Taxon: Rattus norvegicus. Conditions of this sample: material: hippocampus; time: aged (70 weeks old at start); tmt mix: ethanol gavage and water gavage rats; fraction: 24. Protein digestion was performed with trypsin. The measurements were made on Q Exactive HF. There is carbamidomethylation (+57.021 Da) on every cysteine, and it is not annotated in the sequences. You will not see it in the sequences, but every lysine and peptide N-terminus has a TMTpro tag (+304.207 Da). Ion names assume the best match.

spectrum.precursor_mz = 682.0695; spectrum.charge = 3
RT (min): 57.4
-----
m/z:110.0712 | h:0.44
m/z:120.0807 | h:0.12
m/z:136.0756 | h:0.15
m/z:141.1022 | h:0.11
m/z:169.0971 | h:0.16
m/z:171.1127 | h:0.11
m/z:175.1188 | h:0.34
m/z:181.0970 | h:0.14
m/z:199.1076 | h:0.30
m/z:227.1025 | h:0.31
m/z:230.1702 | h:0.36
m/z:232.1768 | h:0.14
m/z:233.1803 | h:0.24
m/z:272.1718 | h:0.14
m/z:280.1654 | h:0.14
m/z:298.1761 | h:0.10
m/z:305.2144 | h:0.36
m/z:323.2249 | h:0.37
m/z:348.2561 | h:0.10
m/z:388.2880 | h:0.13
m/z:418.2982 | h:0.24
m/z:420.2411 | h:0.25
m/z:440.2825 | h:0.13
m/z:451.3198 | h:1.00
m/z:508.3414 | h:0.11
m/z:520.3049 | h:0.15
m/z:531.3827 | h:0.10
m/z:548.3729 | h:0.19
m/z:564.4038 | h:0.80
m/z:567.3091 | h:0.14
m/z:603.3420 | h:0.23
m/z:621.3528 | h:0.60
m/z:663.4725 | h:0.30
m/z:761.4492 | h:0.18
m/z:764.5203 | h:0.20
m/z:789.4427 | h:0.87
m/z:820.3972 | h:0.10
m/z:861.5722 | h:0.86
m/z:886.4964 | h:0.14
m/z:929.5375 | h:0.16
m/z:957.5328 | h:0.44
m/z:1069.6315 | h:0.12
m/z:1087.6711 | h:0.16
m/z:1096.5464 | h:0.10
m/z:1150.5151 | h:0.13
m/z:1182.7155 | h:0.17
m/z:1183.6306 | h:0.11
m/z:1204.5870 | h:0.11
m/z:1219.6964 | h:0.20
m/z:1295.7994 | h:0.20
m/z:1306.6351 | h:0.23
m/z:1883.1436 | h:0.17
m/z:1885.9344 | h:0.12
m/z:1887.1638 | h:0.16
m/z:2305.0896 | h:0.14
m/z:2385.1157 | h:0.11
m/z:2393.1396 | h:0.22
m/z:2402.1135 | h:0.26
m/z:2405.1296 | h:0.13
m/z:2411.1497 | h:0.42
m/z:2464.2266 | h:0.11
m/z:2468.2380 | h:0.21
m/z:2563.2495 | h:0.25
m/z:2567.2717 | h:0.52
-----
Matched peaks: 451.3198 = y1, 564.4038 = y2, 663.4725 = y3, 764.5203 = y4, 861.5722 = y5, 1087.6711 = y7, 520.3049 = b2, 621.3528 = b3, 789.4427 = b5, 886.4964 = b6, 957.5328 = b7, 1183.6306 = b9, 603.3420 = b3-H2O, 761.4492 = a5, 929.5375 = a7, 280.1654 = internal-PTV-H2O, 298.1761 = internal-PTV, 305.2144 = tag ion
Candidate: NTTPAPAPEPTVIK - 99%
Mods: only the fixed ones
Molecular formula: C80[13C]14H156N18[15N]4O27
Monoisotopic mass: 2043.1861 Da
Explained intensity: 43%
Source protein: NIPA-like domain containing 4 (Nipal4, D3ZA72)
Location: 363-376
Species: Rattus norvegicus
Observed mass: 2043.187 Da